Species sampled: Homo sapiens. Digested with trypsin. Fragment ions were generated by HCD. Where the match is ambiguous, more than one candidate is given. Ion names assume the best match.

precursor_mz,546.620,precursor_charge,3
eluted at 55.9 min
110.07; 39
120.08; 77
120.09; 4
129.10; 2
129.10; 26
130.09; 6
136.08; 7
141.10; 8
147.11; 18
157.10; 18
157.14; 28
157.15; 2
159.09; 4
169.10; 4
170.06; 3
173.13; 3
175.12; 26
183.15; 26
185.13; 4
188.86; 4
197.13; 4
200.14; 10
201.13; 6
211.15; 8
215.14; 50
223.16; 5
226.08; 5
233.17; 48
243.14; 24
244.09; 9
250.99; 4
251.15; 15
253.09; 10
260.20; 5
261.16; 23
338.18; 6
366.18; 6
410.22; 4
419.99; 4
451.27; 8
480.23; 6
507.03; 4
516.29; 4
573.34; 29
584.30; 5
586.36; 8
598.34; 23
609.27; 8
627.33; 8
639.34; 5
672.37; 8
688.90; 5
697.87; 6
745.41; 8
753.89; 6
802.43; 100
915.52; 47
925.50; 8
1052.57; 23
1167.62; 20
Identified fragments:
110.07 → imm. H
120.08 → imm. F
136.08 → imm. Y
175.12 → y1
215.14 → a2
223.16 → internal-HL-CO
226.08 → internal-EN-H2O
233.17 → internal-FI-CO
243.14 → b2
244.09 → internal-EN
251.15 → internal-HL
253.09 → internal-DH
261.16 → internal-FI
338.18 → y2
366.18 → internal-IDH
451.27 → y3
584.30 → y9^2+
598.34 → y4
697.87 → y11^2+
745.41 → y5
753.89 → y12-NH3^2+
802.43 → y6
915.52 → y7
1052.57 → y8
1167.62 → y9
Peptide matches:
1. IENIDHLGFFIYR picked at isotope +1 [85%]
Mods: none
Formula: C78H113N19O20
Theoretical neutral mass: 1635.8409 Da
Bond coverage: 10 of 12
Protein: Integral membrane protein 2B (ITM2B, Q9Y287)
Observed mass: 1636.838 Da (M+1 peak)
Stretches of unproven order: I1-E2, N3-I4